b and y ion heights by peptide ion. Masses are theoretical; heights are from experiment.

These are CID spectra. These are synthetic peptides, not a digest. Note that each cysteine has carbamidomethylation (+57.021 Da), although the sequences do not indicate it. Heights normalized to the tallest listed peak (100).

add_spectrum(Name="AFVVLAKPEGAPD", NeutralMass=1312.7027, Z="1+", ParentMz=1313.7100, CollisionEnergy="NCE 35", peakList=[(417.250,8,"b4"),(488.199,15,"y5"),(530.334,17,"b5"),(585.251,10,"y6"),(601.371,51,"b6"),(713.346,25,"y7"),(729.466,7,"b7"),(784.384,15,"y8"),(826.519,7,"b8"),(897.468,11,"y9"),(955.561,18,"b9"),(996.536,6,"y10"),(1012.583,9,"b10"),(1083.620,100,"b11"),(1095.604,4,"y11"),(1180.672,9,"b12")])

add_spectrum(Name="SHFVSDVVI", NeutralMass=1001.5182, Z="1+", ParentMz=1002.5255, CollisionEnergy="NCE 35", peakList=[(372.167,6,"b3"),(471.235,6,"b4"),(558.267,2,"b5"),(673.294,14,"b6"),(772.362,74,"b7"),(778.435,2,"y7"),(871.431,100,"b8")])

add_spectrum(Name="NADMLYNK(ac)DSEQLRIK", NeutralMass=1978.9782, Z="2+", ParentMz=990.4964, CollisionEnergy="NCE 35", peakList=[(301.114,4,"b3"),(416.298,11,"y3"),(432.155,8,"b4"),(529.382,14,"y4"),(545.239,10,"b5"),(579.828,2,"y9²⁺"),(597.758,1,"b10²⁺"),(636.849,2,"y10²⁺"),(657.441,20,"y5"),(708.302,9,"b6"),(718.381,18,"y11²⁺"),(774.923,17,"y12²⁺"),(786.483,8,"y6"),(822.345,5,"b7"),(840.443,100,"y13²⁺"),(860.902,14,"b14²⁺"),(873.515,91,"y7"),(897.956,34,"y14²⁺"),(917.444,9,"b15²⁺"),(933.475,16,"y15²⁺"),(1107.478,19,"b9"),(1158.648,17,"y9"),(1194.510,2,"b10"),(1272.691,41,"y10"),(1323.552,4,"b11"),(1435.754,38,"y11"),(1451.611,3,"b12"),(1548.838,11,"y12"),(1564.695,2,"b13"),(1679.879,2,"y13"),(1720.796,3,"b14"),(1794.906,1,"y14"),(1833.880,1,"b15")])

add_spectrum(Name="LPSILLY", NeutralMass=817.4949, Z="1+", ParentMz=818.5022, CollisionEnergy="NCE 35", peakList=[(295.165,9,"y2"),(298.176,7,"b3"),(408.249,7,"y3"),(411.260,28,"b4"),(521.333,2,"y4"),(524.344,74,"b5"),(608.365,2,"y5"),(637.428,100,"b6"),(705.418,10,"y6")])

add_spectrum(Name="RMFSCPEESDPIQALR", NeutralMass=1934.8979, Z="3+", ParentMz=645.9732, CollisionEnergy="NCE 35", peakList=[(288.203,6,"y2"),(349.221,35,"y6²⁺"),(359.240,10,"y3"),(406.735,5,"y7²⁺"),(435.217,3,"b3"),(450.251,4,"y8²⁺"),(454.691,5,"b7²⁺"),(487.299,13,"y4"),(514.772,3,"y9²⁺"),(519.213,20,"b8²⁺"),(522.249,4,"b4"),(562.729,10,"b9²⁺"),(600.383,6,"y5"),(620.242,100,"b10²⁺"),(627.820,31,"y11²⁺"),(668.768,3,"b11²⁺"),(682.280,26,"b5"),(697.436,67,"y6"),(707.835,1,"y12²⁺"),(725.310,9,"b12²⁺"),(751.351,2,"y13²⁺"),(789.340,15,"b13²⁺"),(812.462,14,"y7"),(824.858,15,"b14²⁺"),(881.400,42,"b15²⁺"),(899.495,17,"y8"),(908.375,7,"b7"),(1028.537,6,"y9"),(1037.418,3,"b8"),(1124.450,2,"b9"),(1239.477,12,"b10")])

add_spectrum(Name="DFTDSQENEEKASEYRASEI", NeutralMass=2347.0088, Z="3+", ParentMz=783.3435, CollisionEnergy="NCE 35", peakList=[(261.145,1,"y2"),(263.103,5,"b2"),(364.150,4,"b3"),(419.214,2,"y4"),(479.177,2,"b4"),(566.209,3,"b5"),(575.315,5,"y5"),(577.296,3,"y10²⁺"),(641.817,5,"y11²⁺"),(662.270,2,"b11²⁺"),(694.268,3,"b6"),(697.789,10,"b12²⁺"),(706.339,3,"y12²⁺"),(738.378,19,"y6"),(741.305,7,"b13²⁺"),(763.360,10,"y13²⁺"),(805.826,4,"b14²⁺"),(823.310,3,"b7"),(827.881,11,"y14²⁺"),(867.421,9,"y7"),(887.358,3,"b15²⁺"),(891.911,11,"y15²⁺"),(935.427,27,"y16²⁺"),(937.353,1,"b8"),(954.453,11,"y8"),(965.409,19,"b16²⁺"),(992.940,43,"y17²⁺"),(1000.927,14,"b17²⁺"),(1025.490,5,"y9"),(1043.464,100,"y18²⁺"),(1044.443,41,"b18²⁺"),(1066.396,2,"b9"),(1108.964,73,"b19²⁺"),(1195.439,3,"b10")])